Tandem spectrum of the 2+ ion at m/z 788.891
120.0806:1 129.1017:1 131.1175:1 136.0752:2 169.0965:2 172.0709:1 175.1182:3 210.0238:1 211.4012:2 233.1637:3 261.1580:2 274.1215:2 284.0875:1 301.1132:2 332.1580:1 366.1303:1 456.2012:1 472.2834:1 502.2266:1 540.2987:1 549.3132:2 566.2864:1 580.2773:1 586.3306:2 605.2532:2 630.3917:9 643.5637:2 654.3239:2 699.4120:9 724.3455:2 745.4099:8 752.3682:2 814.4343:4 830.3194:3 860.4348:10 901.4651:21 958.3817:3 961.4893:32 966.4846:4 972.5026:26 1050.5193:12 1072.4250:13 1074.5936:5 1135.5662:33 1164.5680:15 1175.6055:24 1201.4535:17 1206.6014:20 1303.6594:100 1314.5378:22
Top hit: LC[+57.0215]PAYASDINSPLR (firm)
Elemental formula: C68H109N19O22S; Monoisotopic mass: 1575.7715 Da; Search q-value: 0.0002; Neutral mass: 1575.767 Da
Peak identities:
y12 1303.6594
y10 1135.5662
y9 972.5026
y8 901.4651
y11 1206.6014
y6 699.4120
y7 814.4343
y1 175.1182
b2 274.1215
internal PA 169.0965
internal PAYASD 605.2532
Y immonium 136.0752
y5 586.3306
internal PAY 332.1580
y4 472.2834

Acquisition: Sample: Polytomella sp. SAG 198.80. Recorded for this sample: strain: SAG 198.80; material: cells; medium: HBP medium with butyrate (1 gC/L); time: exponential growth phase. The peptides result from digestion with trypsin. Acquisition was done on Q Exactive HF.